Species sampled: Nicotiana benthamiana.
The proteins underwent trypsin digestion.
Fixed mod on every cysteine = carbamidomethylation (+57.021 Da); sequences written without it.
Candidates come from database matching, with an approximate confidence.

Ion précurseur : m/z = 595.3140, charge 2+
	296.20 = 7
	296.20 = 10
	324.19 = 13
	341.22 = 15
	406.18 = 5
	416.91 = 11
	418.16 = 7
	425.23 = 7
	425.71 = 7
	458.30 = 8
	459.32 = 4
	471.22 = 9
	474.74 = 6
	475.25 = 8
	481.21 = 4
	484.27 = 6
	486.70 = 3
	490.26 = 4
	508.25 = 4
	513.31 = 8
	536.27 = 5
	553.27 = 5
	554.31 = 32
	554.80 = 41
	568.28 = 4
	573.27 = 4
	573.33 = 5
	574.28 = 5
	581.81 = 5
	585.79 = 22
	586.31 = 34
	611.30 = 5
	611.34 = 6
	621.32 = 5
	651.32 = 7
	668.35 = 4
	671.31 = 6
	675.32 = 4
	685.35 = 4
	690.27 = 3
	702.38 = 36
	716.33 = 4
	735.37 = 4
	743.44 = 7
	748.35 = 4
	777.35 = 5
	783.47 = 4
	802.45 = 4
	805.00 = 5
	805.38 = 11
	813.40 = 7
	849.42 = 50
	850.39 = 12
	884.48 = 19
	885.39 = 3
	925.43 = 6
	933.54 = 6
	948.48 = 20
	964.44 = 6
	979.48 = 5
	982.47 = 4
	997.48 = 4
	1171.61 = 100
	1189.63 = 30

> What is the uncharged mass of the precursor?
The expression (m/z − 1.00728) × 2 evaluates to 1188.613 Da.

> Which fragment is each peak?
458.30 y4 | 573.33 y5 +D | 702.38 y6 +E | 849.42 y7 +M(+15.99) | 948.48 y8 +V | 474.74 y8^2 | 341.22 b3 +QLV | 685.35 y6-NH3 | 884.48 y8-CH4SO | 324.19 b3-NH3 | 471.22 b4-NH3 | 885.39 b8-NH3 | 997.48 b9-H2O | 586.31 parent-H2O^2 | 1189.63 parent

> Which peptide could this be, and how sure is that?
QLVM(+15.99)EDGILR
Confidence in the match: almost certain

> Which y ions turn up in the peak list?
y4, y5, y6, y7 and y8.

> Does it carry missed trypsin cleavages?
Missed sites: 0.